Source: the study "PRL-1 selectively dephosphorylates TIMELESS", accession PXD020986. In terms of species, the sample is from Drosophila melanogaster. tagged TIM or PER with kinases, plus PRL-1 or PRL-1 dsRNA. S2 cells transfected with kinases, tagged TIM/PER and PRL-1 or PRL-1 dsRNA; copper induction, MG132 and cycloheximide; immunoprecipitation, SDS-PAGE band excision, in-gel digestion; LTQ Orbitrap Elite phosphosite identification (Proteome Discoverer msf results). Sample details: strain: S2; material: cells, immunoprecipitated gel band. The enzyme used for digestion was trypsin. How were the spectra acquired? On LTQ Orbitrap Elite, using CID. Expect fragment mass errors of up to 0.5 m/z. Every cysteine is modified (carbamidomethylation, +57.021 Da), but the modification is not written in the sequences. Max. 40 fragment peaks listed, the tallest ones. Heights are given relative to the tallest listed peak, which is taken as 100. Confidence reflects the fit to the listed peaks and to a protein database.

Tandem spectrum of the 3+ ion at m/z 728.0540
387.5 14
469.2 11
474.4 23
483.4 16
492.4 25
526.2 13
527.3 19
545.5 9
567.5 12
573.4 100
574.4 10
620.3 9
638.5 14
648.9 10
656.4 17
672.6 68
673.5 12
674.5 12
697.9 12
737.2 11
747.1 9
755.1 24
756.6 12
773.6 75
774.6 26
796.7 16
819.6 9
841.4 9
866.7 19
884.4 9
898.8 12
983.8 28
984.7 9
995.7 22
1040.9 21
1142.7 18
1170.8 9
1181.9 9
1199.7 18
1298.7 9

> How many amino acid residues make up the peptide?
20 residues long.

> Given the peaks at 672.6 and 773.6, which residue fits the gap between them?
The two peaks differ by 101.0; this matches threonine (T), residue mass 101.0.

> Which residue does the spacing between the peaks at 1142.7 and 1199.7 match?
The observed gap, 57.0, agrees with the residue mass of glycine (G), 57.0.

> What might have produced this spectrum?
EKEASEPIEEGPLTVVSVLR
Reliability: 99%

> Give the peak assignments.
387.5 -> y3+, 474.4 -> y4+, 545.5 -> b5+, 573.4 -> y5+, 574.4 -> y5+ iso1, 648.9 -> b12++, 656.4 -> b6-H2O+, 672.6 -> y6+, 673.5 -> y6+ iso1, 674.5 -> b6+, 755.1 -> y14++, 773.6 -> y7+, 774.6 -> y7+ iso1, 796.7 -> b15-H2O++, 819.6 -> y15++, 898.8 -> y17++ or b17++, 983.8 -> y9+, 984.7 -> y9+ iso1, 995.7 -> b9-H2O+ or b19-H2O++, 1040.9 -> y10+, 1142.7 -> b10+, 1199.7 -> b11+